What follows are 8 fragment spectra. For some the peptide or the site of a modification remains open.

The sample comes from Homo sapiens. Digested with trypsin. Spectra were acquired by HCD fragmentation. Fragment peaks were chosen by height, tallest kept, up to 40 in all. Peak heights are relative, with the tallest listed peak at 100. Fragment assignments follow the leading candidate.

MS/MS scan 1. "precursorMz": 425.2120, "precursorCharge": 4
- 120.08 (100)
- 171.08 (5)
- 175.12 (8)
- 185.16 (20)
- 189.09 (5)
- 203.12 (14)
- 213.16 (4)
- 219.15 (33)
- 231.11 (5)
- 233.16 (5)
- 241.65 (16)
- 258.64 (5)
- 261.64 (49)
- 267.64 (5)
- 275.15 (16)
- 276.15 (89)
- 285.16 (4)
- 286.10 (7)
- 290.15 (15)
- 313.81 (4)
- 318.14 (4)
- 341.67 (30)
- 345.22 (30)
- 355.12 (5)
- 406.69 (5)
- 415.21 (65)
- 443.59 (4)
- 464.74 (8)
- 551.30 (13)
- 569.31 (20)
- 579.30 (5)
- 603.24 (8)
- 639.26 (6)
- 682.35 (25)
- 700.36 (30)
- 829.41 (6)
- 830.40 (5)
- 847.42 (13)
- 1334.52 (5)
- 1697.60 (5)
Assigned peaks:
y1 +R 175.12
y3 +GI 345.22
y4(2+) +H 241.65
y5 +S 569.31
y5(2+) 285.16
y6 +M 700.36
y7 +F 847.42
b2 +TS 189.09
b6 639.26
y5-H2O 551.30
y5-H2O(2+) 276.15
y6-H2O 682.35
y6-H2O(2+) 341.67
y7-H2O 829.41
y7-NH3 830.40
y7-H2O(2+) 415.21
y8-H2O(2+) 464.74
b2-H2O 171.08
b3-H2O 286.10
int. LV-CO 185.16
int. LV 213.16
F immonium 120.08
Putative peptide: TSDSTFLVFMSHGIR - very strong
Elemental formula: C75H116N20O23S

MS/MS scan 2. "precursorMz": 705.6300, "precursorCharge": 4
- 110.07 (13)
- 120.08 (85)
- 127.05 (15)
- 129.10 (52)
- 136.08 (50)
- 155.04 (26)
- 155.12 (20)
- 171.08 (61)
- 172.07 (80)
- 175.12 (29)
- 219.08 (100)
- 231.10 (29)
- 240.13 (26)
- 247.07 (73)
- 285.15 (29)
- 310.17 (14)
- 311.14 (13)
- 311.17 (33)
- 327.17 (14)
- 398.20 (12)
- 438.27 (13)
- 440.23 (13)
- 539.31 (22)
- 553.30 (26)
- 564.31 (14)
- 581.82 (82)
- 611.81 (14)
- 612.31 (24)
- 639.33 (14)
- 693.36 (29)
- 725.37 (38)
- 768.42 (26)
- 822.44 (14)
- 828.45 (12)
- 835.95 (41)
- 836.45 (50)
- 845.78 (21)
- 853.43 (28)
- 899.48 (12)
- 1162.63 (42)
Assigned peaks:
y2 +YK 310.17
y3 +K 438.27
y4 +D 553.30
y6 +FK 828.45
b2 +GN 172.07
b3 +L 285.15
y1-H2O 129.10
b2-NH3 155.04
int. PTQ 327.17
int. PTQA 398.20
F immonium 120.08
Y immonium 136.08
Putative peptide: GNLANVIRYFPTQALNFAFKDKYK as its M+1 isotope - strong
Elemental formula: C133H200N34O34

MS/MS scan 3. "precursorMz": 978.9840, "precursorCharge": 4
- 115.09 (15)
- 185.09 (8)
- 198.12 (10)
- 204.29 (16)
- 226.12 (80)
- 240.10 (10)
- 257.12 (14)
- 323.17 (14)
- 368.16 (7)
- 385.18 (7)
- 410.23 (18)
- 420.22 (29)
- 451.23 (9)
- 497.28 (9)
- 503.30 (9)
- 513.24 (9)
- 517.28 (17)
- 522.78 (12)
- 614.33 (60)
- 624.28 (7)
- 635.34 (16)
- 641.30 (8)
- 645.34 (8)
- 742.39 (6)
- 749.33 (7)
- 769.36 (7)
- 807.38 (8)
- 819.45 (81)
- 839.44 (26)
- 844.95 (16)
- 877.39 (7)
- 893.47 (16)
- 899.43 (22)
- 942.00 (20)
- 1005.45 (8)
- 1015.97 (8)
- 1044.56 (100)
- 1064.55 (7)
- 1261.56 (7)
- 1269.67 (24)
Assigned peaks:
y4 497.28
y7 +PPQ 819.45
y7(2+) 410.23
y9 +PQ 1044.56
y9(2+) 522.78
y11 +PQ 1269.67
y11(2+) 635.34
y15(2+) 844.95
y16(2+) +P 893.47
y17(2+) +P 942.00
b7 749.33
b8 +Q 877.39
b9 +Q 1005.45
b11 +QQ 1261.56
int. PS 185.09
int. QP-CO 198.12
int. QP 226.12
int. QQ 257.12
int. QPP 323.17
int. QQQ 385.18
int. QPPP 420.22
int. QQPP 451.23
int. QQQQ 513.24
int. PPPPQ 517.28
int. PPPPPQ 614.33
int. PPPQPQ 645.34
Putative peptide: MTPSGFQQQQQQQQQQQPPPPPQPQPQPPQPQPR as its M+1 isotope - moderate

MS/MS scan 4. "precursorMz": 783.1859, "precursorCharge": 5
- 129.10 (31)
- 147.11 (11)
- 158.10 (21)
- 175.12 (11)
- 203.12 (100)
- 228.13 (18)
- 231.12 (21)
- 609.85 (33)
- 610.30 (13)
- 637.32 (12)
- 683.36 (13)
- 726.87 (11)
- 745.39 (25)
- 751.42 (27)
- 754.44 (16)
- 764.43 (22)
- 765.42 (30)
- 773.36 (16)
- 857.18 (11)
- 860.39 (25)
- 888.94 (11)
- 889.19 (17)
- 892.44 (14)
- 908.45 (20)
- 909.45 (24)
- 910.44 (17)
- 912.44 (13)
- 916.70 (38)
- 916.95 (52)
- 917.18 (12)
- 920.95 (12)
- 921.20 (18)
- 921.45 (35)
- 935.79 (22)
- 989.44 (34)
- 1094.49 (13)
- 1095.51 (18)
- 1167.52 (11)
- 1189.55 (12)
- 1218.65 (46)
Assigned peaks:
y1 +K 147.11
y5 610.30
y6 +Y 773.36
y7 +S 860.39
y8 +E 989.44
y10 +SL 1189.55
y16(2+) 916.95
b2 +MV 231.12
y1-H2O 129.10
y16-NH3(2+) 908.45
b18-NH3(2+) 1095.51
a2 203.12
Putative peptide: MVQEAEKYKAEDEKQRDKVSSKNSLESYAFNMK as its M+1 isotope - strong
Elemental formula: C167H268N46O58S2

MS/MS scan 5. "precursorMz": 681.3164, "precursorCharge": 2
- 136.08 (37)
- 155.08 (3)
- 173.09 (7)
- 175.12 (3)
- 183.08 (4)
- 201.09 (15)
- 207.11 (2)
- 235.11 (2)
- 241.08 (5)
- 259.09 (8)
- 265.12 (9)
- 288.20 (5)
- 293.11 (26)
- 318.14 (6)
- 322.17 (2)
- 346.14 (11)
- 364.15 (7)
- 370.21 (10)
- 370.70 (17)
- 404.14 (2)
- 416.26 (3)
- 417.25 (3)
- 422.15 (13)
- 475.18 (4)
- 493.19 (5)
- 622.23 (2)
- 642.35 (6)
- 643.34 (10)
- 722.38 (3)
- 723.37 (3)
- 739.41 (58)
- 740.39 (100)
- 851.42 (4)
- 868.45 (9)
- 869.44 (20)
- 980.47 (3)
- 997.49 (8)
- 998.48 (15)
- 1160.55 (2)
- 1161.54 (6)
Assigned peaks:
y1 +R 175.12
y2 +L 288.20
y3 +Q[+0.9840] 417.25
y5 +PE 643.34
y5(2+) 322.17
y6 +P 740.39
y6(2+) 370.70
y7 +E 869.44
y8 +E 998.48
y9 +Y 1161.54
b2 +EA 201.09
b3 +Y 364.15
b4 +E 493.19
b5 +E 622.23
y6-H2O 722.38
y6-NH3 723.37
y7-H2O 851.42
y8-H2O 980.47
b2-H2O 183.08
b3-H2O 346.14
b4-H2O 475.18
a2 173.09
int. AY-CO 207.11
int. AY 235.11
int. EE-H2O 241.08
int. EE 259.09
int. YE-CO 265.12
int. YE 293.11
int. YEE-H2O 404.14
int. YEE 422.15
Y immonium 136.08
Putative peptide: EAYEEPPEQ[+0.9840]LR - very strong
Elemental formula: C59H88N14O23

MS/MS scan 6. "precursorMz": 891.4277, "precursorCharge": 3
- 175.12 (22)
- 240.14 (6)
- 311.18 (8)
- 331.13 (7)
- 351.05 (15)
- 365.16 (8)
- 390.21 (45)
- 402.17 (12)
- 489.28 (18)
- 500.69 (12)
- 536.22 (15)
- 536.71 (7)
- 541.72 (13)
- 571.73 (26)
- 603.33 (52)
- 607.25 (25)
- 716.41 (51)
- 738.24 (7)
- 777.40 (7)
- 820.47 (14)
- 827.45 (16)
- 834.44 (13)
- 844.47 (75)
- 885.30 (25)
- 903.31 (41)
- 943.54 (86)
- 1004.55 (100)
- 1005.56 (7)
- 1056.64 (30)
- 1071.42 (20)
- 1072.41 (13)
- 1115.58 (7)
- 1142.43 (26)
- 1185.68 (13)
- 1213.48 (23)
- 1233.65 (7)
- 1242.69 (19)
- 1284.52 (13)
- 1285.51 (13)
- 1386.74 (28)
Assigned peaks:
y1 +R 175.12
y4 +GGT 390.21
y5 +V 489.28
y6 +N 603.33
y7 +L 716.41
y8 +Q 844.47
y9 +V 943.54
y10 +I 1056.64
y11 +E 1185.68
y12 +G 1242.69
y14 +GS 1386.74
y8-NH3 827.45
int. PAA 240.14
int. PAAA 311.18
int. GSGE 331.13
Putative peptide: MAGGHC[+57.0215]GSFPAAAAGSGEIVQLNVGGTR - strong
Elemental formula: C111H178N36O37S2

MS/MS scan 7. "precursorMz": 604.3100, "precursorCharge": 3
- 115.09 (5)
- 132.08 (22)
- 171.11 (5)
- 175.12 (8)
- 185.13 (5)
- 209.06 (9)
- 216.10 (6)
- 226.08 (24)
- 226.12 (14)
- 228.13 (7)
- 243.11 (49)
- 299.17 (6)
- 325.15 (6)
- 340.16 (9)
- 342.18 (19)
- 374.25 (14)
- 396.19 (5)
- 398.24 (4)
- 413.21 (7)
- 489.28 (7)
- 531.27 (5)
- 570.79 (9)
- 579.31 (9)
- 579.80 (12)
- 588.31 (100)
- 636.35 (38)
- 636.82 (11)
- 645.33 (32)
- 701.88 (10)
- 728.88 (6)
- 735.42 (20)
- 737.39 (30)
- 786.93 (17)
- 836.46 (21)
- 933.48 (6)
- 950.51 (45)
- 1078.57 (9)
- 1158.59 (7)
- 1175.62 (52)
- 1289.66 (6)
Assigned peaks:
y1 +R 175.12
y3 +AK 374.25
y4 +D 489.28
y5 +F 636.35
y6 +V 735.42
y7 +T 836.46
y8 +N 950.51
y8-NH3 933.48
int. ALN 299.17
Putative peptide: [+42.0106]-SQAALNPHNTVFDAKR - strong
Elemental formula: C78H123N25O25

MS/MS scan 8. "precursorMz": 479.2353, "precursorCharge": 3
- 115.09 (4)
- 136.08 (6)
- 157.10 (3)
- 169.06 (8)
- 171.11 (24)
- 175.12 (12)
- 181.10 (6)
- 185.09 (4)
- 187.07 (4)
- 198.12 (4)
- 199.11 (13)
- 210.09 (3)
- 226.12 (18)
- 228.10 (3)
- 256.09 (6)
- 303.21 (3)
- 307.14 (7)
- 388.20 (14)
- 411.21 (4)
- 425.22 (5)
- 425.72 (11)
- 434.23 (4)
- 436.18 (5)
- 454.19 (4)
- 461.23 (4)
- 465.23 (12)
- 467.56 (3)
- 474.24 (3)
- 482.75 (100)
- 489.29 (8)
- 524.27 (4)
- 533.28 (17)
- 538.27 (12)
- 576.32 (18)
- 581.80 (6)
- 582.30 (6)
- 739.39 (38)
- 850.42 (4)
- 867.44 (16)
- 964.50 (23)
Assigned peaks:
y1 +R 175.12
y2 +K 303.21
y3 +W 489.29
y4 +S 576.32
y5 +Y 739.39
y6 +Q 867.44
y6(2+) 434.23
y7 +P 964.50
y7(2+) 482.75
y8(2+) +T 533.28
y9(2+) +P 581.80
y9(3+) 388.20
b2 +EG 187.07
y6-NH3 850.42
y6-H2O(2+) 425.22
y6-NH3(2+) 425.72
y7-NH3(2+) 474.24
y8-H2O(2+) 524.27
b2-H2O 169.06
b3-H2O 256.09
b5-H2O 454.19
int. SP-CO 157.10
int. PT-CO 171.11
int. PT-H2O 181.10
int. SP 185.09
int. PQ-CO 198.12
int. PT 199.11
int. PQ 226.12
Y immonium 136.08
y9(2+) iso1 582.30
Putative peptide: EGSPTPQYSWKR - very strong
Elemental formula: C64H94N18O20